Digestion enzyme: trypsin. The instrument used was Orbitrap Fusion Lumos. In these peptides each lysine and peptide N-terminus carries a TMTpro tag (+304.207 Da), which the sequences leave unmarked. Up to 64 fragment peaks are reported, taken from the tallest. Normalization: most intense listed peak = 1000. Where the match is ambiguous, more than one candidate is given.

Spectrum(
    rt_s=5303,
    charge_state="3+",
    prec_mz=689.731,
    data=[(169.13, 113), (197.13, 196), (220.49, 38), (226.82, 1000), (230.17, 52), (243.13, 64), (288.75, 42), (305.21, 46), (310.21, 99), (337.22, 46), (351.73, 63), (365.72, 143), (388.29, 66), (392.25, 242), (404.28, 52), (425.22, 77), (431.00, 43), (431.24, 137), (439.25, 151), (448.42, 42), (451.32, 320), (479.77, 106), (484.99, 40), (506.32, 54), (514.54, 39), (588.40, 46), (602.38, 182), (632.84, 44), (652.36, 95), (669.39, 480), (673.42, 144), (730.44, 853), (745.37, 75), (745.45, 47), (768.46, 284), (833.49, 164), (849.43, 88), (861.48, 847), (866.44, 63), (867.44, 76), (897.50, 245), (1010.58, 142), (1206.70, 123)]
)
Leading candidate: SPIAGMPVLEVW[+31.9898]K
Confidence: fairly high, 90%
Modifications: dioxidation on W12
Formula: C83[13C]14H157N17[15N]4O25S
Explained intensity: 66%
Backbone bonds with an ion: 10 of 12
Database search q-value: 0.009
Neutral mass: 2066.171 Da
Annotation:
451.32: y1
669.39: y2
768.46: y3
897.50: y4
1010.58: y5
1206.70: y7
392.25: b1
602.38: b3
673.42: b4
730.44: b5
861.48: b6
652.36: y2-NH3
833.49: a6
169.13: internal PV-CO
197.13: internal PV
243.13: internal LE
310.21: internal PVL
439.25: internal PVLE
305.21: intact tag